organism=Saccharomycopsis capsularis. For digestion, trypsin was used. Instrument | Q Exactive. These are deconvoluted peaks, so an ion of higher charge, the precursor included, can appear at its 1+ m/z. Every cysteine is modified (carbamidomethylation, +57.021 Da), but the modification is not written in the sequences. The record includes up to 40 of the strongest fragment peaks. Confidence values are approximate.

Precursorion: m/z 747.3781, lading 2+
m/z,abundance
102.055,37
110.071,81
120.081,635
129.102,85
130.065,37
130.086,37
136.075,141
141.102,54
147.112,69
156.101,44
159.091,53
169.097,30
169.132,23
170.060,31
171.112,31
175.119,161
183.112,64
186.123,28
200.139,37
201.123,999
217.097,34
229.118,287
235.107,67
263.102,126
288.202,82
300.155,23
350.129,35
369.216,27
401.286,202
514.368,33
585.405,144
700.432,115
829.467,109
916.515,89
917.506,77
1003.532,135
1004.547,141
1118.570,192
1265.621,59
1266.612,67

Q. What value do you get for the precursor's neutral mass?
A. The expression (m/z − 1.00728) × 2 evaluates to 1492.742 Da.

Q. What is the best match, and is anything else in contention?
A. DIFDSSEDALLLR (prob. 0.99)

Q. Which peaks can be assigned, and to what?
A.
201.123: a2
120.081: Imm-F
229.118: b2
401.286: y3
1118.570: y10
175.119: y1
585.405: y5
1003.532: y9
263.102: int. FD
700.432: y6
829.467: y7
916.515: y8
288.202: y2
235.107: int. FD-CO
1265.621: y11
102.055: Imm-E
514.368: y4
300.155: int. DAL

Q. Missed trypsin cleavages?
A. Missed sites: 0.